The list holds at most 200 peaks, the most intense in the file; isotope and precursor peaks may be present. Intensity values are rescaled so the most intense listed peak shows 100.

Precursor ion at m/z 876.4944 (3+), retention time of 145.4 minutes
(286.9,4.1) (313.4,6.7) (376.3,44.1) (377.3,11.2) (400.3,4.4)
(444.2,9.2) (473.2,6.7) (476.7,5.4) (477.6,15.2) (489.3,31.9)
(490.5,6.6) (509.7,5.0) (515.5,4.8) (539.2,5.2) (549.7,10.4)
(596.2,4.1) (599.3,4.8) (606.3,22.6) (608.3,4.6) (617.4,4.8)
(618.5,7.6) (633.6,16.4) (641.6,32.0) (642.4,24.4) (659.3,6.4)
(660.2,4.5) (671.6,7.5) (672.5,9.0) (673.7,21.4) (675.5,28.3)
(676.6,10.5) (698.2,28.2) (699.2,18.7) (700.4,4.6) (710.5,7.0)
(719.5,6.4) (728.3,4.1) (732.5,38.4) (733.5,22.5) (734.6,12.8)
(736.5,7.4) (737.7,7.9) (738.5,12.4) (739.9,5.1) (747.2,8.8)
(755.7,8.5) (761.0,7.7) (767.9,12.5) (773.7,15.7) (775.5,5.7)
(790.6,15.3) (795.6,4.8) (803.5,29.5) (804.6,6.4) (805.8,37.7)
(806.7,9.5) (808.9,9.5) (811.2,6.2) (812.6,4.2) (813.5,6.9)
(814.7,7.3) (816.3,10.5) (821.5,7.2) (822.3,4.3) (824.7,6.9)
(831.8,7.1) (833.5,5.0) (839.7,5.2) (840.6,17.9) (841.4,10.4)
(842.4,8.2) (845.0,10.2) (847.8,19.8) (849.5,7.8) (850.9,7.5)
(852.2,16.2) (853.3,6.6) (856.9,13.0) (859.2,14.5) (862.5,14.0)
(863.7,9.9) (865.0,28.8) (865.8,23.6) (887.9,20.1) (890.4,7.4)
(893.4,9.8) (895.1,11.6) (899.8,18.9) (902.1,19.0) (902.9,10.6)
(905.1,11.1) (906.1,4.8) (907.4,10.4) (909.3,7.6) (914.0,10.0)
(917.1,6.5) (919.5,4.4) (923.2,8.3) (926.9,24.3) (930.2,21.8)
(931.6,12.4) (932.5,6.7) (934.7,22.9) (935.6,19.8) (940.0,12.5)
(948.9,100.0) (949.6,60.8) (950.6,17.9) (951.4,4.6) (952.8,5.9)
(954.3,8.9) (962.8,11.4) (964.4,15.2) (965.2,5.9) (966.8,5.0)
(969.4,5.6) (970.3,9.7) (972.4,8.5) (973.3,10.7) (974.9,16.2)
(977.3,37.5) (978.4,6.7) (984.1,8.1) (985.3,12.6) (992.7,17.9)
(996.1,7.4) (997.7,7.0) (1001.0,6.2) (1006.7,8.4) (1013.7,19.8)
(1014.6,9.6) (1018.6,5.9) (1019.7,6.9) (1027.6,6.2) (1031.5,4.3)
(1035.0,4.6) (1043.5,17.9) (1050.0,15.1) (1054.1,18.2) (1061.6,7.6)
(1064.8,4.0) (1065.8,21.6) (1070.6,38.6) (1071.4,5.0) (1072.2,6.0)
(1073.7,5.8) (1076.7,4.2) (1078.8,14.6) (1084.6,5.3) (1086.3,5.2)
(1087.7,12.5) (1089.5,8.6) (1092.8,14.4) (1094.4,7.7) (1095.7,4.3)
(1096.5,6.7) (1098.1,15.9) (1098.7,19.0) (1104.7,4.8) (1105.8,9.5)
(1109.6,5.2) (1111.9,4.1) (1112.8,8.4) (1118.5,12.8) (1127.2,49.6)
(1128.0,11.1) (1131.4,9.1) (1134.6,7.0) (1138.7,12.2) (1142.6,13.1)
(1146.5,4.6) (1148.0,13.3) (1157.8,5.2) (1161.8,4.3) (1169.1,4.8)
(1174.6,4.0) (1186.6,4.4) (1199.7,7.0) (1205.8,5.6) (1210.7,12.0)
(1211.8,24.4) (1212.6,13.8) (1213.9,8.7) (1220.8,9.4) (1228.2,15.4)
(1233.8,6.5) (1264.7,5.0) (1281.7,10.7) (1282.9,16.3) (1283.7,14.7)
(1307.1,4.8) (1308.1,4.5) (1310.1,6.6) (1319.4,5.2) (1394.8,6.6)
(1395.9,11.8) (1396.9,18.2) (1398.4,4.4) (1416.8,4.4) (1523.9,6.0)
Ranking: {"[+229.1629]-IIEYSVYLAIQSSQAGGELK[+229.1629]": "very high"}
Elemental formula: C114[13C]8H197N25[15N]2O36 | Calculated monoisotopic mass: 2626.4624 Da | Precursor error: -0.4 ppm | Intensity explained: 23% | Cleavages seen: 11 of 19 | Source protein: Host cell factor 1 (HCFC1, P51610) | Location: 1920-1939 | Species: Homo sapiens | Observed mass: 2626.461 Da
Marked peaks: 948.9 is b15(2+) | 376.3 is y1 | 732.5 is y5 | 805.8 is b12(2+) | 977.3 is b16(2+) | 641.6 is b9(2+) | 489.3 is y2 | 803.5 is y6 | 675.5 is y4 | 698.2 is b10(2+) | 733.5 is y5+i | 847.8 is y14(2+) | 931.6 is y7 | 1210.7 is b8 | 377.3 is y1+i | 1281.7 is b9 | 676.6 is y4+i | 932.5 is y7+i | 1394.8 is b10 | 490.5 is y2+i | 804.6 is y6+i | 1018.6 is y8 | 617.4 is y10(2+)

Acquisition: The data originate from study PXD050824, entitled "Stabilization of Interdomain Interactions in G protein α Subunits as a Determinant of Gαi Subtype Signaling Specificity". The sample derives from Homo sapiens. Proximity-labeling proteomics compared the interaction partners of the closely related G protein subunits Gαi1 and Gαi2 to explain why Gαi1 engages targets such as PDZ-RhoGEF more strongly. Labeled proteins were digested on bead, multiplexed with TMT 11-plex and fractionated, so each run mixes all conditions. Digestion: trypsin. Precursors were fragmented using CID; instrument: Orbitrap Fusion. Fragment masses are of low resolution, good to about 0.5 m/z.